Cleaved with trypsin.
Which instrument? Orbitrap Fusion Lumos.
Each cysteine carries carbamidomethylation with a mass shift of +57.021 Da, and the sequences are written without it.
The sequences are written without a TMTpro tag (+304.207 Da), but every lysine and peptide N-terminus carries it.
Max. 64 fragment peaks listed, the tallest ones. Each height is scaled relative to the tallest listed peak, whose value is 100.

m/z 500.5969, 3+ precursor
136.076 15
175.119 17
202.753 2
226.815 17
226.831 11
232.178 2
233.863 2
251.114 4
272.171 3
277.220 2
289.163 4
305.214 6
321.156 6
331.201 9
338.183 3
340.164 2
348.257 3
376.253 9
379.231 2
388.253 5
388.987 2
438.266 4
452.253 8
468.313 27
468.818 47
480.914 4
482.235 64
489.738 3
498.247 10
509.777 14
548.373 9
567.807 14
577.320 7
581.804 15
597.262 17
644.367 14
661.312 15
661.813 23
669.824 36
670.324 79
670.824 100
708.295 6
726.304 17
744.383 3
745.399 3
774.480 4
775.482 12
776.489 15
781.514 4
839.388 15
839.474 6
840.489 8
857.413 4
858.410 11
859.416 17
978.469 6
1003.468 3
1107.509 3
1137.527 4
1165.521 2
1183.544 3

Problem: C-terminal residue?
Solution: The residue is arginine (R).

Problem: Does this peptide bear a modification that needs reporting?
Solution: Nope.

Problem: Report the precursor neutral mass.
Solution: The neutral mass is 1498.769 Da, from (m/z − 1.00728) × 3.

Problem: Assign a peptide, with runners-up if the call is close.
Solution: AERLEDGSYR - confident

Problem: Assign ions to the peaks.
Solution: 136.076 = Y immonium; 175.119 = y1; 305.214 = cleaved tag; 321.156 = y2-17; 331.201 = b3(2+); 338.183 = y2; 348.257 = a1; 376.253 = b1; 379.231 = b4-17(2+); 482.235 = y4; 489.738 = y8-17(2+); 498.247 = y8(2+); 509.777 = b6(2+); 581.804 = b8(2+); 597.262 = y5; 644.367 = b3-17; 708.295 = y6-18; 726.304 = y6; 774.480 = b4; 839.388 = y7; 978.469 = y8-17; 1107.509 = y9-17

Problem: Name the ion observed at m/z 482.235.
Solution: At m/z 482.235 the ion is y4, which denotes the last 4 residues (GSYR), charge 1+.

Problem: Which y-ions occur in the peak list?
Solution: y1, y2, y4, y5, y6, y7 and y8.